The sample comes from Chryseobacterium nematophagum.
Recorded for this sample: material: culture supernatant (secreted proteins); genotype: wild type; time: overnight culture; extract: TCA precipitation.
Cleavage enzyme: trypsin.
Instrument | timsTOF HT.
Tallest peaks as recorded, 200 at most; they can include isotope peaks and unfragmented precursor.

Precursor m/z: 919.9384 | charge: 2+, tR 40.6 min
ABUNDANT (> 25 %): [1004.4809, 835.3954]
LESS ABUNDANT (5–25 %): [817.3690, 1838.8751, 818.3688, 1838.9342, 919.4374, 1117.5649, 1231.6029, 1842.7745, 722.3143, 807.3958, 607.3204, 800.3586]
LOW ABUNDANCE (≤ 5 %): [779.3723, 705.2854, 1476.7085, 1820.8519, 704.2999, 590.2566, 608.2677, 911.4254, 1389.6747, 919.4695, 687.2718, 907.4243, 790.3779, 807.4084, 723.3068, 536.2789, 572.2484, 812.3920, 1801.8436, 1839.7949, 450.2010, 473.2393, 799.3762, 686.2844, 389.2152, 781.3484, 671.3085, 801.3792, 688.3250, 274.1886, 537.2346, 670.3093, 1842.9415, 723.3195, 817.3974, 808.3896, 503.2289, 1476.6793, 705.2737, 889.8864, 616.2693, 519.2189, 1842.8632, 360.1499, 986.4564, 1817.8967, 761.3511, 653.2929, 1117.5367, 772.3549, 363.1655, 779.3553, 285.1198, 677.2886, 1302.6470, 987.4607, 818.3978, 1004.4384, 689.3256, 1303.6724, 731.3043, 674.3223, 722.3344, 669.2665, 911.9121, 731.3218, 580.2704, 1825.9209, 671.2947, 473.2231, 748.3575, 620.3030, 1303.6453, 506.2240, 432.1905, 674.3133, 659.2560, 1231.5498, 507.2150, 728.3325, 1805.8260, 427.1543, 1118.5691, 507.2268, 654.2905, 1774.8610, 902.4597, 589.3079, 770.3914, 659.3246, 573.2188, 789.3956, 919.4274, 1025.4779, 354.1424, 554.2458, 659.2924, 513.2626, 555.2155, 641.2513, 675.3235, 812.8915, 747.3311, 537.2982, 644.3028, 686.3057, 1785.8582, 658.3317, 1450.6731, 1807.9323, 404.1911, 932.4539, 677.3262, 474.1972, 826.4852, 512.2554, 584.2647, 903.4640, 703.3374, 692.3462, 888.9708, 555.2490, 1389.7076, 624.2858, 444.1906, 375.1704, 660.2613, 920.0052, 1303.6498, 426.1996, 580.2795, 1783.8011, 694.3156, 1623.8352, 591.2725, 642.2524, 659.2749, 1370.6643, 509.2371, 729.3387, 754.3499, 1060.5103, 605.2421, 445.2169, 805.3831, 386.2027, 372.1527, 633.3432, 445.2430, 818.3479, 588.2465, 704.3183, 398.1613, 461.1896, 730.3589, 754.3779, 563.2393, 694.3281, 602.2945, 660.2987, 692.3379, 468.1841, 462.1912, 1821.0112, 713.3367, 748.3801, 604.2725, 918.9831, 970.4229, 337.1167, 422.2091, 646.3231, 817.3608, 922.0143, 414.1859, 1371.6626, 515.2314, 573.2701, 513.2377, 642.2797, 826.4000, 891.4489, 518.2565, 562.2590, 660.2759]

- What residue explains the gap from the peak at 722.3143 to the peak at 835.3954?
  A residue mass of 113.0841, that of leucine or isoleucine (L/I), matches the observed gap of 113.0811.

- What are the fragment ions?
  * 274.1886 = y2 +VR
* 389.2152 = y3 +D
* 536.2789 = y4 +F
* 607.3204 = y5 +A
* 779.3723 = y7 +GD
* 907.4243 = y8 +Q
* 1004.4809 = y9 +P
* 1117.5649 = y10 +I
* 1231.6029 = y11 +N
* 1302.6470 = y12 +A
* 1389.6747 = y13 +S
* 1476.7085 = y14 +S
* 812.3920 = y15^2 +F
* 363.1655 = b4
* 450.2010 = b5 +S
* 537.2346 = b6 +S
* 608.2677 = b7 +A
* 722.3143 = b8 +N
* 835.3954 = b9 +I
* 932.4539 = b10 +P
* 1060.5103 = b11 +Q
* 1117.5367 = b12 +G
* 1450.6731 = b15 +DAF
* 589.3079 = y5-18
* 761.3511 = y7-18
* 986.4564 = y9-18
* 432.1905 = b5-18
* 519.2189 = b6-18
* 590.2566 = b7-18
* 704.2999 = b8-18
* 705.2854 = b8-17
* 817.3974 = b9-18
* 509.2371 = a6
* 580.2704 = a7
* 694.3156 = a8
* 807.3958 = a9
* 911.4254 = precursor-17^2
* 1838.8751 = precursor
* 360.1499 = internal-SSAN
* 372.1527 = internal-QGDA
* 386.2027 = internal-SANI
* 616.2693 = internal-PQGDAF
* 723.3195 = b8 iso1
* 812.8915 = y15^2 iso1
* 818.3978 = b9-18 iso1
* 987.4607 = y9-18 iso1
* 1118.5691 = y10 iso1
* 1303.6453 = y12 iso1
* 1303.6498 = y12 iso1

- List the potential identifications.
  GSAFSSANIPQGDAFDVR [99%]

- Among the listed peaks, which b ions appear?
  b4, b5, b6, b7, b8, b9, b10, b11, b12 and b15.

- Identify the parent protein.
  T9SS C-terminal target domain-containing protein (D1632_15930, A0A3M7L8W7), residues 323 to 340; the same sequence is also encoded elsewhere (other genes: 1).

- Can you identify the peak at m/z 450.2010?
  At m/z 450.2010: b5, corresponding to the first 5 residues (GSAFS), charge 1+.

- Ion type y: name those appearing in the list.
  y2, y3, y4, y5, y7, y8, y9, y10, y11, y12, y13, y14 and y15.